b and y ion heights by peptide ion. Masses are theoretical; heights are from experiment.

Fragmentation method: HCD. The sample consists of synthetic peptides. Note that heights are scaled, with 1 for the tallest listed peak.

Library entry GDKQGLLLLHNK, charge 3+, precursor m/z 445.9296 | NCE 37
131.081 <0.010> <y2++>
147.113 <0.130> <y1+>
173.056 <0.050> <b2+>
199.611 <0.050> <y3++>
256.153 <0.080> <y4++>
261.156 <0.900> <y2+>
301.151 <0.080> <b3+>
312.695 <0.060> <y5++>
398.215 <1.000> <y3+>
413.245 <0.020> <b8++>
429.209 <0.150> <b4+>
486.231 <0.200> <b5+>
511.299 <0.590> <y4+>
599.315 <0.310> <b6+>
624.383 <0.430> <y5+>
712.399 <0.120> <b7+>
737.467 <0.140> <y6+>
825.483 <0.020> <b8+>
907.572 <0.020> <y8+>

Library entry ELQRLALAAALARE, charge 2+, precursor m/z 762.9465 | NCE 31
689.420 <0.250> <b13++>
698.425 <1.000> <y13++>
701.394 <0.083> <y7+>
814.478 <0.083> <y8+>
885.515 <0.167> <y9+>
998.599 <0.167> <y10+>
1037.610 <0.083> <b10+>

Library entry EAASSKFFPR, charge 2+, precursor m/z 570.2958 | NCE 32
175.119 <0.130> <y1+>
201.087 <0.390> <b2+>
272.124 <0.140> <b3+>
272.172 <0.380> <y2+>
347.705 <0.090> <y5++>
359.156 <0.050> <b4+>
391.221 <0.130> <y6++>
419.240 <0.420> <y3+>
434.737 <0.400> <y7++>
446.188 <0.010> <b5+>
470.256 <0.620> <y8++>
505.775 <0.400> <y9++>
566.309 <1.000> <y4+>
574.283 <0.020> <b6+>
694.404 <0.430> <y5+>
721.352 <0.040> <b7+>
781.436 <0.580> <y6+>
868.468 <0.700> <y7+>
939.505 <0.510> <y8+>

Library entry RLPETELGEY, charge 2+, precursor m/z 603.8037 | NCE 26
182.081 <0.750> <y1+>
270.192 <0.120> <b2+>
311.124 <0.060> <y2+>
363.693 <0.040> <b6++>
368.145 <0.100> <y3+>
420.235 <0.060> <b7++>
448.745 <0.190> <b8++>
481.229 <0.080> <y4+>
496.288 <0.080> <b4+>
513.267 <0.120> <b9++>
597.336 <0.080> <b5+>
711.320 <0.010> <y6+>
726.378 <0.600> <b6+>
839.462 <0.680> <b7+>
896.484 <0.590> <b8+>
937.415 <0.060> <y8+>
1025.526 <1.000> <b9+>

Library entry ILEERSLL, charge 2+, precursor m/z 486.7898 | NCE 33
132.102 <0.040> <y1+>
227.175 <0.170> <b2+>
364.701 <0.010> <b6++>
488.319 <0.050> <y4+>
617.362 <0.220> <y5+>
728.394 <0.140> <b6+>
746.404 <1.000> <y6+>
841.478 <0.050> <b7+>
859.488 <0.560> <y7+>

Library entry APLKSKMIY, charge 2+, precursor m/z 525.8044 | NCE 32
169.097 <0.670> <b2+>
182.081 <0.830> <y1+>
282.181 <0.150> <b3+>
295.165 <0.270> <y2+>
378.725 <0.250> <b7++>
410.276 <0.100> <b4+>
426.206 <0.040> <y3+>
435.267 <0.430> <b8++>
441.760 <0.040> <y7++>
490.286 <1.000> <y8++>
497.308 <0.090> <b5+>
554.301 <0.080> <y4+>
625.403 <0.200> <b6+>
641.333 <0.300> <y5+>
756.444 <0.460> <b7+>
769.428 <0.750> <y6+>
869.528 <0.200> <b8+>
882.512 <0.510> <y7+>
979.565 <0.110> <y8+>

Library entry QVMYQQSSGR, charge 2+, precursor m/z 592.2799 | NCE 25
175.119 <0.080> <y1+>
228.134 <0.390> <b2+>
232.140 <0.040> <y2+>
319.172 <0.080> <y3+>
359.175 <0.040> <b3+>
406.204 <0.350> <y4+>
413.196 <0.230> <y7++>
478.716 <0.210> <y8++>
528.251 <0.080> <y9++>
534.263 <0.450> <y5+>
662.322 <0.610> <y6+>
825.385 <0.620> <y7+>
956.425 <1.000> <y8+>

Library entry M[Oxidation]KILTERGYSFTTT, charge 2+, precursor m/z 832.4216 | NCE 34
120.066 <0.110> <y1+>
221.113 <0.330> <y2+>
276.138 <1.000> <b2+>
322.161 <0.050> <y3+>
389.222 <0.820> <b3+>
502.306 <0.090> <b4+>
554.795 <0.030> <b9++>
598.311 <0.100> <b10++>
671.845 <0.070> <b11++>
722.369 <0.060> <b12++>
732.396 <0.030> <b6+>
758.904 <0.020> <y13++>
772.893 <0.020> <b13++>
888.497 <0.030> <b7+>
932.447 <0.110> <y8+>
945.519 <0.010> <b8+>
1061.490 <0.150> <y9+>
1108.582 <0.050> <b9+>
1162.537 <0.420> <y10+>
1195.614 <0.080> <b10+>
1275.622 <0.830> <y11+>
1342.682 <0.070> <b11+>
1388.706 <0.600> <y12+>
1443.730 <0.030> <b12+>
1516.801 <0.050> <y13+>